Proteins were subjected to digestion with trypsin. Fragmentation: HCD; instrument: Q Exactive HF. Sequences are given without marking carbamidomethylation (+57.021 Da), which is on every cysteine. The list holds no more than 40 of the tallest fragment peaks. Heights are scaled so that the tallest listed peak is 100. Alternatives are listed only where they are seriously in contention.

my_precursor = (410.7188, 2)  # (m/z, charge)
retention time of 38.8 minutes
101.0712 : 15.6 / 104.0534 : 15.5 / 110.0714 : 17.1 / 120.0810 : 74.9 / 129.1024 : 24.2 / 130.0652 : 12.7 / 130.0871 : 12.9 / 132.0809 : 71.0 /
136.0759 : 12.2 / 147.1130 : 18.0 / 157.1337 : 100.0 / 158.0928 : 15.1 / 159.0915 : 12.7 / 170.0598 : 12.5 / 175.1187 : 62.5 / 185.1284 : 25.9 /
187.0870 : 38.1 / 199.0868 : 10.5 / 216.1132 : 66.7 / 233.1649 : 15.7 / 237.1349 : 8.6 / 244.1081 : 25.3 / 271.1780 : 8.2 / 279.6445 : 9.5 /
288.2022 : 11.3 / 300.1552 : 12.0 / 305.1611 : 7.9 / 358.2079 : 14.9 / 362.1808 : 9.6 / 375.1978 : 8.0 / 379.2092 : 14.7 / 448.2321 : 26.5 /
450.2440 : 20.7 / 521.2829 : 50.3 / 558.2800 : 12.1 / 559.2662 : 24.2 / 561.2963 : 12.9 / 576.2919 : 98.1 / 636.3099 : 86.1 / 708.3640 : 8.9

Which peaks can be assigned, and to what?
175.1187 [y1] | 379.2092 [y3] | 450.2440 [y4] | 521.2829 [y5] | 636.3099 [y6] | 375.1978 [y7^2+] | 185.1284 [b2] | 300.1552 [b3] | 158.0928 [y1-NH3] | 305.1611 [y2-NH3] | 362.1808 [y3-NH3] | 157.1337 [a2] | 120.0810 [imm(F)]

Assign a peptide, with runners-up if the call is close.
ALN[+0.9840]AAGFR
How sure: 0.99
Alternatives: none found